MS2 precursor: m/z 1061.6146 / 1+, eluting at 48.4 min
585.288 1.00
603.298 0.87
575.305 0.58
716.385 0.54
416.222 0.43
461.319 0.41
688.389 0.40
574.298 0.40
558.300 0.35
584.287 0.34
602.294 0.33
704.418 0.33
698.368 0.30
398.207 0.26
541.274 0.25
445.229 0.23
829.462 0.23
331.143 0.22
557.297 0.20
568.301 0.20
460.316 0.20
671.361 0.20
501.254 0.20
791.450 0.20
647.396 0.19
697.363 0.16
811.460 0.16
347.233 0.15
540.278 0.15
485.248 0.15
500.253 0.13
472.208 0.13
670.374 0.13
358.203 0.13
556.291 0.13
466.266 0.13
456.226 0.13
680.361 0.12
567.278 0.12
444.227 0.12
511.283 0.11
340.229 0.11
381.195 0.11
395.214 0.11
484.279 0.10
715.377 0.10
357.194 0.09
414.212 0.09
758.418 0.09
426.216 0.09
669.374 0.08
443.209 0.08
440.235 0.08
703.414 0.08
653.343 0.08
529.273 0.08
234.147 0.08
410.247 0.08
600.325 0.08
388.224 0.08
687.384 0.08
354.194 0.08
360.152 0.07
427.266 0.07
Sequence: GTLSGWILSK
Chance of being right: 0.99
Competing matches: none
Modified residues: none | Molecular formula: C49H80N12O14 | Theoretical neutral mass: 1060.5917 Da | Precursor mass error: +14.7 ppm | Share of listed intensity explained: 21% | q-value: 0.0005 | Protein match: Calnexin (CANX, P27824) | Protein's organism: Homo sapiens | Measured neutral mass: 1060.607 Da | Residues whose order the peaks leave open: G1-S4, S9-K10
Fragment annotation: 416.222 (b5), 574.298 (a6), 584.287 (b6-H2O), 602.294 (b6), 398.207 (b5-H2O), 460.316 (y4), 697.363 (b7-H2O), 347.233 (y3), 715.377 (b7), 703.414 (y6), 234.147 (y2), 388.224 (a5), 687.384 (a7)

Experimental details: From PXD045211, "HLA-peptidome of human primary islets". The specimen is from Homo sapiens. The sample: material: pancreatic islets; clinical group: non-diabetic donor; treatment: none (untreated); extract: HLA class I-bound peptides (W6/32 immunoprecipitation). Digestion enzyme: none used. MS/MS acquired on timsTOF SCP.